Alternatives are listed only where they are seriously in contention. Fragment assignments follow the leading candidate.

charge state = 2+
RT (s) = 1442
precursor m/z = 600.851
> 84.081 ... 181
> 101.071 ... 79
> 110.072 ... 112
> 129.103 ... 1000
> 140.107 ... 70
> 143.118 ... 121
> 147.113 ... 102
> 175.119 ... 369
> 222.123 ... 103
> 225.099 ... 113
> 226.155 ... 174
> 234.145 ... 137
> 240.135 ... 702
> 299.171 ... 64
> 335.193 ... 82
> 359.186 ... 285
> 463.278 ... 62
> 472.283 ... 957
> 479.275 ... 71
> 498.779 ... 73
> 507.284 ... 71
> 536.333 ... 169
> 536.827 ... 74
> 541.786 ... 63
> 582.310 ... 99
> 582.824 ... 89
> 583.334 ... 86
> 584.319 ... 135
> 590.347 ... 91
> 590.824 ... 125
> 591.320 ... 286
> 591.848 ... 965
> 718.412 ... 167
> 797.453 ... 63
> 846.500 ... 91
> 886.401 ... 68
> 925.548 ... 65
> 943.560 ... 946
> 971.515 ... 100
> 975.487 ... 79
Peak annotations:
m/z 147.113: y(1)
m/z 234.145: y(2)
m/z 335.193: y(3)
m/z 590.347: y(5)
m/z 718.412: y(6)
m/z 846.500: y(7)
m/z 943.560: y(8)
m/z 472.283: y(8)++
m/z 536.333: y(9)++
m/z 129.103: y(1)-H2O
m/z 925.548: y(8)-H2O
m/z 463.278: y(8)-H2O++
m/z 240.135: b(2)-H2O
m/z 591.848: prec-H2O++
m/z 226.155: internal KP
m/z 84.081: immonium K-NH3
m/z 101.071: immonium Q
Sequences that fit:
* EKPKQK[Propionyl]ATSK (confidence 90%)
Modified residues: propionylation on K6
Calculated mass: 1199.6874 Da
Share of listed intensity explained: 69%
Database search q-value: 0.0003
Protein's organism: Homo sapiens
Neutral mass: 1199.687 Da
Order not shown by the fragments: K6-A7

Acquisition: The material is from Homo sapiens. Conditions of this sample: strain: U2OS; material: cells (histone gel bands from total extract). Proteolysis was carried out with trypsin. Measured on Q Exactive HF (HCD).